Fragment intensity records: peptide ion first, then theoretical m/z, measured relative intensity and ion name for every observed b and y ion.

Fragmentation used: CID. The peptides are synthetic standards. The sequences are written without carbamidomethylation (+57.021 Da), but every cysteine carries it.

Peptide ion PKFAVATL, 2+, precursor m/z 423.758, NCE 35
132.102 = 1609 = y1
226.155 = 2529 = b2
233.150 = 7241 = y2
272.168 = 230 = b5(2+)
304.187 = 3679 = y3
358.211 = 5059 = b7(2+)
373.223 = 575 = b3
375.231 = 575 = y7(2+)
403.255 = 920 = y4
444.261 = 2299 = b4
474.292 = 690 = y5
543.329 = 10000 = b5
614.366 = 8853 = b6
621.361 = 2069 = y6
715.414 = 6665 = b7
749.456 = 920 = y7

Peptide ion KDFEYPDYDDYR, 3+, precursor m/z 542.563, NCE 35
284.622 = 200 = y4(2+)
338.182 = 1200 = y2
342.155 = 400 = b5(2+)
366.153 = 2600 = y5(2+)
391.198 = 600 = b3
448.195 = 1200 = b7(2+)
453.209 = 1600 = y3
472.193 = 10000 = y7(2+)
520.240 = 1700 = b4
529.727 = 2500 = b8(2+)
553.725 = 1100 = y8(2+)
568.236 = 3101 = y4
587.240 = 600 = b9(2+)
644.754 = 600 = b10(2+)
683.304 = 7402 = b5
731.299 = 2000 = y5
749.294 = 100 = y11(2+)
846.326 = 900 = y6
895.383 = 1899 = b7
943.379 = 500 = y7
1058.447 = 100 = b8

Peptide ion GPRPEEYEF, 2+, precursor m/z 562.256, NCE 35
166.086 = 700 = y1
295.129 = 500 = y2
311.183 = 700 = b3
333.664 = 300 = b6(2+)
415.196 = 900 = b7(2+)
458.192 = 800 = y3
479.717 = 10000 = b8(2+)
533.746 = 200 = y8(2+)
537.278 = 500 = b5
666.321 = 2100 = b6
813.330 = 800 = y6
829.384 = 3000 = b7
958.427 = 6602 = b8

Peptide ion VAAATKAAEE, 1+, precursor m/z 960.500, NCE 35
414.235 = 800 = b5
542.330 = 1000 = b6
547.272 = 800 = y5
613.367 = 3999 = b7
648.320 = 1200 = y6
684.404 = 5000 = b8
719.357 = 1100 = y7
790.394 = 1200 = y8
813.446 = 10000 = b9

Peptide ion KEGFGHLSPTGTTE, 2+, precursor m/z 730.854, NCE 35
249.108 = 700 = y2
258.145 = 300 = b2
315.166 = 200 = b3
350.156 = 200 = y3
385.203 = 100 = b7(2+)
407.177 = 200 = y4
428.719 = 100 = b8(2+)
462.235 = 800 = b4
471.730 = 200 = y9(2+)
500.241 = 200 = y10(2+)
508.225 = 500 = y5
519.256 = 700 = b5
527.769 = 500 = b10(2+)
556.280 = 1000 = b11(2+)
573.775 = 300 = y11(2+)
602.286 = 200 = y12(2+)
605.278 = 9800 = y6
606.804 = 5000 = b12(2+)
656.315 = 3701 = b6
657.328 = 7002 = b13(2+)
666.807 = 800 = y13(2+)
692.310 = 6602 = y7
769.399 = 8301 = b7
805.394 = 1200 = y8
856.431 = 10000 = b8
942.453 = 800 = y9
953.484 = 400 = b9
999.474 = 1300 = y10
1054.532 = 1899 = b10
1111.553 = 1100 = b11
1146.543 = 300 = y11
1203.564 = 1500 = y12
1212.601 = 1700 = b12
1313.648 = 100 = b13
1332.607 = 900 = y13

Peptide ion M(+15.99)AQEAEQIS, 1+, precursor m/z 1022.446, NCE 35
347.193 = 100 = y3
476.235 = 300 = y4
547.272 = 400 = y5
676.315 = 900 = y6
804.319 = 2500 = b7
917.403 = 10000 = b8

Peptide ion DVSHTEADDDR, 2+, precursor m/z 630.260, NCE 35
215.103 = 300 = b2
290.146 = 8799 = y2
302.135 = 100 = b3
405.173 = 2100 = y3
411.167 = 900 = y7(2+)
439.194 = 1300 = b4
479.697 = 5601 = y8(2+)
520.200 = 1200 = y4
523.213 = 10000 = y9(2+)
540.241 = 1899 = b5
543.205 = 200 = b10(2+)
572.747 = 4199 = y10(2+)
591.237 = 3301 = y5
669.284 = 2400 = b6
720.279 = 3501 = y6
740.321 = 900 = b7
821.327 = 8901 = y7
855.348 = 2400 = b8
958.386 = 1100 = y8
970.375 = 8701 = b9
1045.418 = 1700 = y9
1085.402 = 2000 = b10

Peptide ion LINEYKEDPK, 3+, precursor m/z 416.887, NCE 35
147.113 = 100 = y1
227.175 = 1000 = b2
244.166 = 4700 = y2
341.218 = 100 = b3
390.200 = 300 = y6(2+)
470.261 = 200 = b4
503.248 = 10000 = b8(2+)
511.743 = 2200 = y8(2+)
568.285 = 500 = y9(2+)
633.324 = 100 = b5
779.393 = 1700 = y6

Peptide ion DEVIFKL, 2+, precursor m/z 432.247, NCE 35
132.102 = 1801 = y1
245.077 = 8701 = b2
260.197 = 1200 = y2
310.213 = 900 = y5(2+)
344.145 = 6499 = b3
366.700 = 9502 = b6(2+)
374.734 = 300 = y6(2+)
407.265 = 4399 = y3
457.229 = 3501 = b4
520.349 = 9399 = y4
604.298 = 3301 = b5
619.418 = 10000 = y5
732.393 = 7900 = b6

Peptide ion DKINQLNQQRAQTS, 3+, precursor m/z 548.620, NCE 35
207.098 = 1136 = y2
244.129 = 454 = b2
357.213 = 909 = b3
406.193 = 227 = y4
409.709 = 909 = y7(2+)
413.725 = 454 = b7(2+)
466.731 = 682 = y8(2+)
471.256 = 682 = b4
477.754 = 1136 = b8(2+)
523.273 = 682 = y9(2+)
562.294 = 454 = y5
587.302 = 454 = y10(2+)
599.315 = 682 = b5
619.834 = 1591 = b10(2+)
644.324 = 454 = y11(2+)
655.352 = 2046 = b11(2+)
690.353 = 682 = y6
700.866 = 682 = y12(2+)
712.399 = 909 = b6
719.381 = 10000 = b12(2+)
769.905 = 7271 = b13(2+)
818.411 = 454 = y7
826.442 = 454 = b7
932.454 = 227 = y8